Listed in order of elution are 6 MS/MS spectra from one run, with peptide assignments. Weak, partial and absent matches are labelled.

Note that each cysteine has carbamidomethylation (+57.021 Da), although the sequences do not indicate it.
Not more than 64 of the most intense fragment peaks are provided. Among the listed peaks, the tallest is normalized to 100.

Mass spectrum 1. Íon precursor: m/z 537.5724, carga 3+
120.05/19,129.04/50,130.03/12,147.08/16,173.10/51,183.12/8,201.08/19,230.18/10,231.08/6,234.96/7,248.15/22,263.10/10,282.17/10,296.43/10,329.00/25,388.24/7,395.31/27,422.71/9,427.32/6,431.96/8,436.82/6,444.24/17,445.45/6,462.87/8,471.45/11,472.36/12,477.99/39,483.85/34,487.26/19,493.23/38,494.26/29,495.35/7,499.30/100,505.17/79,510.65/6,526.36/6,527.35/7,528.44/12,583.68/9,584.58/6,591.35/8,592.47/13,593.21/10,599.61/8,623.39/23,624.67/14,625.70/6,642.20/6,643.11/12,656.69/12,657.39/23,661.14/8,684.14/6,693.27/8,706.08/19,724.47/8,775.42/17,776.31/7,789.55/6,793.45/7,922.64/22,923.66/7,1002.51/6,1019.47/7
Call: KTVDM[Oxidation]ES[Phospho]TEVFTK [95%]
Explained intensity: 32% | Precursor neutral mass: 1609.695 Da
Peak annotations:
m/z 120.05: immonium F
m/z 129.04: y(1)-H2O
m/z 147.08: y(1)
m/z 230.18: b(2)
m/z 248.15: y(2)
m/z 395.31: y(3) or b(7)-H3PO4²⁺
m/z 444.24: b(4)
m/z 494.26: y(4)
m/z 495.35: y(4) 13C
m/z 505.17: prec-H3PO4³⁺
m/z 591.35: b(5)
m/z 623.39: y(5)
m/z 684.14: b(12)-H3PO4²⁺
m/z 724.47: y(6)
m/z 793.45: y(7)-H3PO4
m/z 1019.47: b(9)-H3PO4

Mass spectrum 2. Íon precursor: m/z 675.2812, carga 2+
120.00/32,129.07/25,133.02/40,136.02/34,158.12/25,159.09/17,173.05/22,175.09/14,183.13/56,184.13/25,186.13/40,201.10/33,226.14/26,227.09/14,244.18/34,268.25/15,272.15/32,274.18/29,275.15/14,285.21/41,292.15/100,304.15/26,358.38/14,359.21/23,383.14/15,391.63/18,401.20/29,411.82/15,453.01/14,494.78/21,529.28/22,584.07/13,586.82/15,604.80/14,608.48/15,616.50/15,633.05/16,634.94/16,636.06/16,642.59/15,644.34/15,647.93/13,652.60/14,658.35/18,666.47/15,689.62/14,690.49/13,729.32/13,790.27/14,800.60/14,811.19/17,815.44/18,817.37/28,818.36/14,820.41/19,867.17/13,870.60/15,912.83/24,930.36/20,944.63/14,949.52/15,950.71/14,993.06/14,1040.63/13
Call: AEAEEDGDLQCL [99%]
Explained intensity: 33% | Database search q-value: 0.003 | Precursor neutral mass: 1348.548 Da
Peak annotations:
m/z 173.05: a(2)
m/z 183.13: b(2)-H2O
m/z 201.10: b(2)
m/z 244.18: a(3)
m/z 272.15: b(3)
m/z 274.18: y(2)-H2O
m/z 292.15: y(2)
m/z 383.14: b(4)-H2O
m/z 401.20: b(4)
m/z 666.47: prec-H2O²⁺
m/z 817.37: b(8)
m/z 818.36: b(8) 13C
m/z 820.41: y(7)
m/z 930.36: b(9)
m/z 949.52: y(8)

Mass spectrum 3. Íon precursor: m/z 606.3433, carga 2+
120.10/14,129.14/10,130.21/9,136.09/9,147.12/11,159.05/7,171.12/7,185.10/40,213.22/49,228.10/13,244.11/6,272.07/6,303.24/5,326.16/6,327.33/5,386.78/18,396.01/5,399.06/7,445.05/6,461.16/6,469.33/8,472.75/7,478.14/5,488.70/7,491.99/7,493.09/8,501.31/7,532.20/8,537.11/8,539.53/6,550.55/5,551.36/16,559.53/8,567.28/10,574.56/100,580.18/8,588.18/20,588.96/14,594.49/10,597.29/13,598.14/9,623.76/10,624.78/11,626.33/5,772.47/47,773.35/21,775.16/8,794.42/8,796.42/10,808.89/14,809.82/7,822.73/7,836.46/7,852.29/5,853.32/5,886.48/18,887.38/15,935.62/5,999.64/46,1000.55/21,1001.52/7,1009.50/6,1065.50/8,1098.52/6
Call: IVLNPWDQVK [99%]
Explained intensity: 38% | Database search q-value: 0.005 | Precursor neutral mass: 1210.672 Da
Peak annotations:
m/z 129.14: y(1)-H2O
m/z 147.12: y(1)
m/z 159.05: immonium W
m/z 185.10: a(2)
m/z 213.22: b(2)
m/z 326.16: b(3)
m/z 386.78: y(6)²⁺
m/z 597.29: prec-H2O²⁺
m/z 772.47: y(6)
m/z 773.35: y(6) 13C
m/z 886.48: y(7)
m/z 999.64: y(8)
m/z 1000.55: y(8) 13C
m/z 1065.50: b(9)

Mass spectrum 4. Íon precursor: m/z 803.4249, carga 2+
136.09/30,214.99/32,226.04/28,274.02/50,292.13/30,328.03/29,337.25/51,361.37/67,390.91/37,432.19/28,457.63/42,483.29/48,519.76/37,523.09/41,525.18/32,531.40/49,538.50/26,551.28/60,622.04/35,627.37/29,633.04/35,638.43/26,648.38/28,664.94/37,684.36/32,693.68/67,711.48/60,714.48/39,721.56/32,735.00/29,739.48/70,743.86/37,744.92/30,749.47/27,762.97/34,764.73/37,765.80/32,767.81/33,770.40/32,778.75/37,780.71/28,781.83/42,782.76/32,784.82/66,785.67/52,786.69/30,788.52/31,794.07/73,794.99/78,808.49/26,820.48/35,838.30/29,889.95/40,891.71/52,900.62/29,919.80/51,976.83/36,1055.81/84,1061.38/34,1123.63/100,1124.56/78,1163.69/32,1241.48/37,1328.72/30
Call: no confident match
Precursor neutral mass: 1604.835 Da

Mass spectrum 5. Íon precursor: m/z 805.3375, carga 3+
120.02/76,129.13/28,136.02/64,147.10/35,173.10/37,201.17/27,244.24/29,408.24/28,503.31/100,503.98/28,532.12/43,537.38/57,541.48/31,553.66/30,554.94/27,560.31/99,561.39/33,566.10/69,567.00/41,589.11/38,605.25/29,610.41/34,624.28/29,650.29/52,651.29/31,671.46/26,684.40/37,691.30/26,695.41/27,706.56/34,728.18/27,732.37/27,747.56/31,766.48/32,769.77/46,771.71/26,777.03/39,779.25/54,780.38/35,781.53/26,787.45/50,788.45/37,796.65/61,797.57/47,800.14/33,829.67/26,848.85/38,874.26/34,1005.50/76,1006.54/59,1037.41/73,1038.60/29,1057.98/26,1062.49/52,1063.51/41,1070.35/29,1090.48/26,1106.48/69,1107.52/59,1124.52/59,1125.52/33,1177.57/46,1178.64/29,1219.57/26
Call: no peptide assigned
Precursor neutral mass: 2412.991 Da

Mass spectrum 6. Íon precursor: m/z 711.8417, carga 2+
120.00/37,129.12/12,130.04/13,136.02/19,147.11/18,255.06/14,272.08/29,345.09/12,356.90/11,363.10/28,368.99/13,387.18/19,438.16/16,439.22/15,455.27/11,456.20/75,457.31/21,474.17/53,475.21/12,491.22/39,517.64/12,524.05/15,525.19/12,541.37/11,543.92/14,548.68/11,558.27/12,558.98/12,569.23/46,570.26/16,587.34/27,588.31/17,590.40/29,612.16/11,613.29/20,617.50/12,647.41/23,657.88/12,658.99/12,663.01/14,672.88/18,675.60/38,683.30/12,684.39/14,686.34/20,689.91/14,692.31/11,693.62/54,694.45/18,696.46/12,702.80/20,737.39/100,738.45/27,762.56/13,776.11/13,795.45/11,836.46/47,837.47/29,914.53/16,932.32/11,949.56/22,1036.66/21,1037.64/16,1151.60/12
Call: [Formyl]-NEDSLVFVQTDK [85%]; alternatively something else [15%]
Explained intensity: 58% | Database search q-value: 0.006 | Precursor neutral mass: 1421.669 Da
Peak annotations:
m/z 120.00: immonium F
m/z 129.12: y(1)-H2O
m/z 147.11: y(1)
m/z 255.06: b(2)-NH3
m/z 272.08: b(2)
m/z 363.10: y(3)
m/z 387.18: b(3)
m/z 456.20: b(4)-H2O
m/z 457.31: b(4)-H2O 13C
m/z 474.17: b(4)
m/z 475.21: b(4) 13C
m/z 491.22: y(4)
m/z 569.23: b(5)-H2O
m/z 587.34: b(5)
m/z 590.40: y(5)
m/z 686.34: b(6)
m/z 702.80: prec-H2O²⁺
m/z 737.39: y(6)
m/z 738.45: y(6) 13C
m/z 836.46: y(7)
m/z 837.47: y(7) 13C
m/z 914.53: b(8)-H2O
m/z 932.32: b(8)
m/z 949.56: y(8)
m/z 1036.66: y(9)
m/z 1037.64: y(9) 13C
m/z 1151.60: y(10)

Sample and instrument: The analysed material came from Homo sapiens. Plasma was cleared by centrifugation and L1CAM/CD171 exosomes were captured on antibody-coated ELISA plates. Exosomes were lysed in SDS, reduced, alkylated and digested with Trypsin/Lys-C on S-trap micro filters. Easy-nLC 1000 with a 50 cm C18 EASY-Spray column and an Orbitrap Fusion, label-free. Sample details: material: neuron-derived exosomes from blood plasma; extract: L1CAM immunocapture, S-trap tryptic digest. The peptides come from proteins digested with trypsin. MS/MS on Orbitrap Fusion, fragmentation by HCD. MS2 resolution: low (0.5 m/z tolerance).